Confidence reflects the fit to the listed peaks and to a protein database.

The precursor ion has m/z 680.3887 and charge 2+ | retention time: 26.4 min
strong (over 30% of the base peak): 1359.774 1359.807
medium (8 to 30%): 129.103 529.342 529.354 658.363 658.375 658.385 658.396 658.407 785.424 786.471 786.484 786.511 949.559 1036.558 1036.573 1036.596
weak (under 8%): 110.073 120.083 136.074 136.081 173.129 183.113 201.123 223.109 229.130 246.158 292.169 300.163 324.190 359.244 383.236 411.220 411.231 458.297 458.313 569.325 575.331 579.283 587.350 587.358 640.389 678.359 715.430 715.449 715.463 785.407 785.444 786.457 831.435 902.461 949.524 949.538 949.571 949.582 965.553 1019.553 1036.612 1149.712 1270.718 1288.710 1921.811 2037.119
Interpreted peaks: y2 +RA at 246.158, y3 +L at 359.244, y4 +V at 458.313, y5 +A at 529.342, y6 +E at 658.385, y7 +K at 786.484, y8 +Y at 949.538, y9 +S at 1036.573, y10 2+ +L at 575.331, b3 +(pyro)-QVL at 324.190, b4 +S at 411.220, b7 +YKE at 831.435, b8 +A at 902.461, b11 +VLR at 1270.718, y2-NH3 at 229.130, y6-H2O at 640.389, y9-NH3 at 1019.553, a2 at 183.113, p at 1359.774, imm(Y) at 136.074
First choice: (pyro)-QVLSYKEAVLRA - secure
Mods: cyclisation to pyroglutamate on the N-terminus | Chemical formula: C62H102N16O18 | Calculated mass: 1358.7558 Da | Cleavages seen: 10 of 11 | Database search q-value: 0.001 | Species: Homo sapiens | Precursor neutral mass: 1358.763 Da | Order not shown by the fragments: Q1-V2

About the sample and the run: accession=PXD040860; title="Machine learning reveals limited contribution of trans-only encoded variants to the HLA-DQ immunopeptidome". The material is from Homo sapiens. The sample: run type: fraction series; strain: IHW09100; material: HLA-homozygous B lymphoblastoid cells; medium: RPMI with 15% fetal bovine serum and sodium pyruvate; extract: HLA-DQ-bound peptides (SPVL3 antibody affinity eluate); fraction: RP-HPLC fraction 22. Prep note: protease digestion skipped. Instrument of acquisition: TripleTOF 5600.